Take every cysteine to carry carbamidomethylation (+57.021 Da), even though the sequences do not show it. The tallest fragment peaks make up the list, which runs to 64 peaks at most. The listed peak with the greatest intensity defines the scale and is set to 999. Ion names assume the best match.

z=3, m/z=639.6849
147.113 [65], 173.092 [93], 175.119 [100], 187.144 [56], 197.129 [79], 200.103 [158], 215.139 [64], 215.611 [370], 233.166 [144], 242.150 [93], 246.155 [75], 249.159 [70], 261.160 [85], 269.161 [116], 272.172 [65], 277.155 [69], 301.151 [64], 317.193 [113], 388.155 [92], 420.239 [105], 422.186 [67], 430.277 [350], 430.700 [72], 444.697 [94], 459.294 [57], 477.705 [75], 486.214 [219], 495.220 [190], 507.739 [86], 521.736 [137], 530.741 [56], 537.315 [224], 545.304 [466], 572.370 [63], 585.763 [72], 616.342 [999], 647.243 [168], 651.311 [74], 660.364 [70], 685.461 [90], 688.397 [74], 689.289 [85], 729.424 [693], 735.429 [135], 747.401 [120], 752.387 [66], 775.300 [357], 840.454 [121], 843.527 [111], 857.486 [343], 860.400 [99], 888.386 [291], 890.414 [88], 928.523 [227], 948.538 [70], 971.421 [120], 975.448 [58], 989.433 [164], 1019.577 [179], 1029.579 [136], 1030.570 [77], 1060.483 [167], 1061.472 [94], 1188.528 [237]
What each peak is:
147.113  y1
459.294  y4
572.370  y5
685.461  y6
843.527  y8
975.448  b9
Potential peptides:
- ILSM[+15.9949]VNADDVSAIILAQK - very likely
Precursor mass error: +2.1 ppm | Backbone bonds with an ion: 6 of 17 | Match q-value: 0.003 | Order not shown by the fragments: I1-D9, S11-A12, L15-Q17
Probable second peptide in the scan: FLANVSTVLTSK/2 at m/z 640.37, with b2 261.160, b5 545.304, y7 735.429, y9 948.538, y10 1019.577

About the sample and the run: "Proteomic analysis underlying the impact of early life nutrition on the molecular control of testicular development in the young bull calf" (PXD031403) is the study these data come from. Source organism: Bos taurus. Recorded for this sample: material: testes parenchyma. The proteins were cleaved with trypsin. Recorded with HCD fragmentation (instrument: Q Exactive).